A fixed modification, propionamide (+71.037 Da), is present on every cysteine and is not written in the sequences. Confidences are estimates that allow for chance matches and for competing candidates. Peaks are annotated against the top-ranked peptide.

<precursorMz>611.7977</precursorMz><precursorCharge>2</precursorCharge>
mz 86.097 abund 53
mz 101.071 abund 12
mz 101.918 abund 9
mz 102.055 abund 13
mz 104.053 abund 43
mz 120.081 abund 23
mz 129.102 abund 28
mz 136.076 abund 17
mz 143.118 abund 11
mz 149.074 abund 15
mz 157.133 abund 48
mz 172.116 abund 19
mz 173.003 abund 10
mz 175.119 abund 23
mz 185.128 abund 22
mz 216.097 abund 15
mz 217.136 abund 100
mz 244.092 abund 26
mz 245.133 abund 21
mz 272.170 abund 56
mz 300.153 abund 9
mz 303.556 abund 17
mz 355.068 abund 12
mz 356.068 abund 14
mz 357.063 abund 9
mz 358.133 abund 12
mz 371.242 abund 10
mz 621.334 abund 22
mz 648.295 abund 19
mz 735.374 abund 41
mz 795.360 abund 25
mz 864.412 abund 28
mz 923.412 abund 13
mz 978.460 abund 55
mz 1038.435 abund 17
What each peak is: 175.12 y1 +R | 272.17 y2 +P | 371.24 y3 +V | 621.33 y5 +SY | 735.37 y6 +N | 864.41 y7 +E | 978.46 y8 +N | 245.13 b2 +ML | 217.14 a2 | 216.10 internal-NE-CO | 244.09 internal-NE | 358.13 internal-NEN | 86.10 Imm-L/I | 102.06 Imm-E | 104.05 Imm-M | 136.08 Imm-Y
Top candidate: MLNENSYVPR
Est. probability: 0.99
Other possibilities: none found
Chemical formula: C52H83N15O17S; Monoisotopic mass: 1221.5812 Da; Precursor error: -0.3 ppm; Matched intensity: 62%; Bond coverage: 7 of 9; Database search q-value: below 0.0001; Neutral mass: 1221.581 Da

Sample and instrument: Sample from Bos taurus. Sample conditions: strain: German Holstein; material: kidney cortex and medulla; medium: total mixed ration, 15% crude protein. The enzyme used for digestion was trypsin. Note that the instrument was Q Exactive HF.